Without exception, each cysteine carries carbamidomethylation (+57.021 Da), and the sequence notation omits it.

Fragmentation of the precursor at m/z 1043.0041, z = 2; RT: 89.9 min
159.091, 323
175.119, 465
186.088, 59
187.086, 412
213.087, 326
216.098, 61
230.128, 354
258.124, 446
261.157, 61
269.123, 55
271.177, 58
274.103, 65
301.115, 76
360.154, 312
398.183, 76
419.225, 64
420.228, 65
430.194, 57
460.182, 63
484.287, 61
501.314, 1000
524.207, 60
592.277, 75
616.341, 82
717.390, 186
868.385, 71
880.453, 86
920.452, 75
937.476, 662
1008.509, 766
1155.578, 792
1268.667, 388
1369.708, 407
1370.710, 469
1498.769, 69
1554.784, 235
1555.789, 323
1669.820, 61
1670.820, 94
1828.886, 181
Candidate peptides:
1) AWSADGQTLFAGYTDNVIR, high
Molecular formula: C93H137N25O30; Calculated monoisotopic mass: 2083.9963 Da; Mass error: -1.3 ppm; Bond coverage: 13 of 18; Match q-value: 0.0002; Protein match: Small ribosomal subunit protein RACK1 (ASC1, P38011); Organism: Saccharomyces cerevisiae; Neutral mass: 2083.994 Da; Specificity: one end was not made by the enzyme
Annotated peaks:
159.091, 323 Imm-W
175.119, 465 y1
186.088, 59 internal-GQ
187.086, 412 unknown
213.087, 326 unknown
216.098, 61 unknown
230.128, 354 a2
258.124, 446 b2
261.157, 61 unknown
269.123, 55 unknown
271.177, 58 y2-NH3
274.103, 65 internal-SAD
301.115, 76 internal-DGQ
360.154, 312 unknown
398.183, 76 b4-H2O
419.225, 64 unknown
420.228, 65 unknown
430.194, 57 internal-TDNV
460.182, 63 internal-WSAD
484.287, 61 y4-NH3
501.314, 1000 y4
524.207, 60 unknown
592.277, 75 unknown
616.341, 82 y5
717.390, 186 y6
868.385, 71 unknown
880.453, 86 y7
920.452, 75 y8-NH3
937.476, 662 y8
1008.509, 766 y9
1155.578, 792 y10
1268.667, 388 y11
1369.708, 407 y12
1370.710, 469 y12 isotope
1498.769, 69 unknown
1554.784, 235 y14
1555.789, 323 y14 isotope
1669.820, 61 y15
1670.820, 94 y15 isotope
1828.886, 181 unknown

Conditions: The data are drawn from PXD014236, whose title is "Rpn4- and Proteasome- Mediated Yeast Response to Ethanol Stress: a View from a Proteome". The biological source of the sample is Saccharomyces cerevisiae. Experimental condition: medium: YPD. The proteins underwent trypsin digestion. Tandem mass spectra were obtained on Q Exactive HF.